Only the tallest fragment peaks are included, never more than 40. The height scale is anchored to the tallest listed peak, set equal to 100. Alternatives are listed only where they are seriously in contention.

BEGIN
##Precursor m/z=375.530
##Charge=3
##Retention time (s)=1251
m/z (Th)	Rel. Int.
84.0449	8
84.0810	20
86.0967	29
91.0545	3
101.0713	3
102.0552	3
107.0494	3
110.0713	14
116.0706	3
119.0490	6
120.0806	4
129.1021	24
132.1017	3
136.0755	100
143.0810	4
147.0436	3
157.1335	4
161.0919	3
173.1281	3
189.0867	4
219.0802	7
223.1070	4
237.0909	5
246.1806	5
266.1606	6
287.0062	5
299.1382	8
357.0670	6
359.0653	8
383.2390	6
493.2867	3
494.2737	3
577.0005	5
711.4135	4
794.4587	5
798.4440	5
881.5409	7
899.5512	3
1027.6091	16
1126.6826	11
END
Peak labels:
ion	m/z
y(2)+ +KV	246.1806
y(3)+ +H	383.2390
y(6)+ +TVQ	711.4135
y(7)+ +S	798.4440
y(4)-H2O+	493.2867
y(4)-NH3+	494.2737
a(2)+	299.1382
Q-NH3 immonium	84.0449
K-NH3 immonium	84.0810
Q immonium	101.0713
H immonium	110.0713
Y immonium	136.0755
Possible sequences:
- YYSTVQHKV [secure, 99%]
PTMs: none | Molecular formula: C52H77N13O15 | Calculated monoisotopic mass: 1123.5662 Da | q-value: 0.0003 | Protein match: 4'-phosphopantetheine phosphatase (PANK4, Q9NVE7)

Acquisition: Source organism: Homo sapiens. Protease digestion: not performed. The instrument was Q Exactive.